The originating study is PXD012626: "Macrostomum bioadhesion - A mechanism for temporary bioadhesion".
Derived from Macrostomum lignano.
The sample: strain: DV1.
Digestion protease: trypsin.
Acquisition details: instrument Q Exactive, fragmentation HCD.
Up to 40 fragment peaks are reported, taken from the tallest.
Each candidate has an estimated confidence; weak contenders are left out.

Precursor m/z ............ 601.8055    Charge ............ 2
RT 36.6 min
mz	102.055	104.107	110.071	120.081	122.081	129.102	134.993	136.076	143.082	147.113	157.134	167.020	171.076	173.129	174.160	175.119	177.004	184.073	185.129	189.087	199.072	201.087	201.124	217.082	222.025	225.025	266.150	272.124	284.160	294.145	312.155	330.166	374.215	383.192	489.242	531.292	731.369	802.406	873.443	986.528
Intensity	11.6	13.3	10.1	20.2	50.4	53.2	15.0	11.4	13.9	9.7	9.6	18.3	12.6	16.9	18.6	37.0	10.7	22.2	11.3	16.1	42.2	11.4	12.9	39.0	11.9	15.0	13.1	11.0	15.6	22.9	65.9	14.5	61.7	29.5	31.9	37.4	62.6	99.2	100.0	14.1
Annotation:
102.055 a_1
143.082 internal-AA
157.134 internal-IA-CO
173.129 internal-SI-CO
175.119 y_1
185.129 internal-IA
189.087 a_2
199.072 b_2-H2O
201.087 internal-AE
201.124 internal-SI
217.082 b_2
272.124 internal-AAE
312.155 b_3-H2O
330.166 b_3
374.215 y_3
383.192 b_4-H2O
489.242 y_4
731.369 y_6
802.406 y_7
873.443 y_8
986.528 y_9
Interpretation: ESIAAELDAQR (prob. 99%)
Mods: none
Formula: C49H83N15O20
Intensity explained: 65%
Bond coverage: 7 of 10
Measured neutral mass: 1201.596 Da